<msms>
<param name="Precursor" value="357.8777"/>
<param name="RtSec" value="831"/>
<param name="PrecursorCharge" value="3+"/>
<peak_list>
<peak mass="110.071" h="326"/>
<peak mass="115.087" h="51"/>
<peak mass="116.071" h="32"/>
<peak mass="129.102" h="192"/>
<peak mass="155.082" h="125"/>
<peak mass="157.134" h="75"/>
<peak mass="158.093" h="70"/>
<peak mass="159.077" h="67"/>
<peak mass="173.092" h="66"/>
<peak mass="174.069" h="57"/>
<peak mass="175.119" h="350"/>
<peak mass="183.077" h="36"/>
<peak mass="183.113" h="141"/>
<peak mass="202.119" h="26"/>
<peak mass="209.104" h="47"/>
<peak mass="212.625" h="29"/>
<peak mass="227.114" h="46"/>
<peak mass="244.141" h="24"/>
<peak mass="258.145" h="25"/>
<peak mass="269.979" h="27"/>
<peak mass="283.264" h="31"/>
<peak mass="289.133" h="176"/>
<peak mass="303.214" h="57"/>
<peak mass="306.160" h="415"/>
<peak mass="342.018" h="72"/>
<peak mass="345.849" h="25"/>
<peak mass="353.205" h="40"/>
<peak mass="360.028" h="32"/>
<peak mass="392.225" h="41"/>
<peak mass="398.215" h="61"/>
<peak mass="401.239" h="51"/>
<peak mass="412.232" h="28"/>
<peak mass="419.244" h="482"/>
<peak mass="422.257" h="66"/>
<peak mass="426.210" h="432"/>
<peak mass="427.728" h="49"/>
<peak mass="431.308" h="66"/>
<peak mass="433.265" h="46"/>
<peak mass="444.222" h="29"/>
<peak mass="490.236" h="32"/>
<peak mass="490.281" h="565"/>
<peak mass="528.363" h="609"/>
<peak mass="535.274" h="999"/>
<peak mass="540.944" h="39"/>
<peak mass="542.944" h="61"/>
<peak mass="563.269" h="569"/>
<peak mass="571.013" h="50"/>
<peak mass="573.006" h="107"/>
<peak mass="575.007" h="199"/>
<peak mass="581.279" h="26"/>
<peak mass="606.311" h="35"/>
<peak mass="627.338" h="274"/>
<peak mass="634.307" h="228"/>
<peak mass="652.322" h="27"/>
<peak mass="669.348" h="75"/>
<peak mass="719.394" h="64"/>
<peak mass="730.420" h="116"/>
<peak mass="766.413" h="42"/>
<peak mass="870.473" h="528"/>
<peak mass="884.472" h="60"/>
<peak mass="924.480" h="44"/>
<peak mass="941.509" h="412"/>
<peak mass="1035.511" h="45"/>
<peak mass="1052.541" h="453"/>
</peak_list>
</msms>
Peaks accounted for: 175.12 is y1 | 303.21 is y2 | 431.31 is y3 | 528.36 is y4 | 730.42 is y6 | 422.26 is y7++ | 158.09 is y1-NH3
Best candidate: EVLSDPKKR
Est. probability: 90%
Modifications: none
Calculated mass: 1070.6084 Da
Error: +2.7 ppm
Share of listed intensity explained: 14%
Probably co-isolated: EASRHAIMR (3+, m/z 357.52): 306.16 is y2 | 419.24 is y3 | 444.22 is b4 | 490.28 is y4 | 581.28 is b5 | 627.34 is y5 | 870.47 is y7 | 941.51 is y8

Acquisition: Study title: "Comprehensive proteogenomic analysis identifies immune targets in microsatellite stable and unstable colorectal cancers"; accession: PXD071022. Sample from Homo sapiens. Sample details: material: primary tumor tissue (colon); clinical group: colorectal adenocarcinoma; extract: HLA class I peptides (W6/32 immunoprecipitation). Digestion enzyme: none used. For these measurements the instrument was Orbitrap Ascend.